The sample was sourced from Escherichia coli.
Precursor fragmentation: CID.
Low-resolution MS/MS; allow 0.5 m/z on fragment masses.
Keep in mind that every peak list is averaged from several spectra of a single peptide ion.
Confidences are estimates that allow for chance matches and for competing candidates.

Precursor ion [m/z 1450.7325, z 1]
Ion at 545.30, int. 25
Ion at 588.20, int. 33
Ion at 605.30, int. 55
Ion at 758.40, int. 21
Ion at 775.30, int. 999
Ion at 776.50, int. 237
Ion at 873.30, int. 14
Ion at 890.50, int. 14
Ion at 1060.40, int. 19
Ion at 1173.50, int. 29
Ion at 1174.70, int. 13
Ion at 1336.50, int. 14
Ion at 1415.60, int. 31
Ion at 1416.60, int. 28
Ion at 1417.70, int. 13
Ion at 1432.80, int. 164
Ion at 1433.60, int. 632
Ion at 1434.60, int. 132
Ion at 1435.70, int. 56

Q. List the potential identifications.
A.
1. NYLGIDGIPEFGR	secure

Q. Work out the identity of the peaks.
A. {"605.30": "y5", "775.30": "y7", "1173.50": "y11", "1174.70": "y11 M+1", "1432.80": "prec-18", "1433.60": "prec-17"}

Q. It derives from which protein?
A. Aspartate aminotransferase (aspC, P00509), residues 64 to 76.

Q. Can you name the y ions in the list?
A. y5, y7 and y11.

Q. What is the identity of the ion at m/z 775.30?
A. What appears at m/z 775.30 is y7, namely the last 7 residues (GIPEFGR), charge 1+.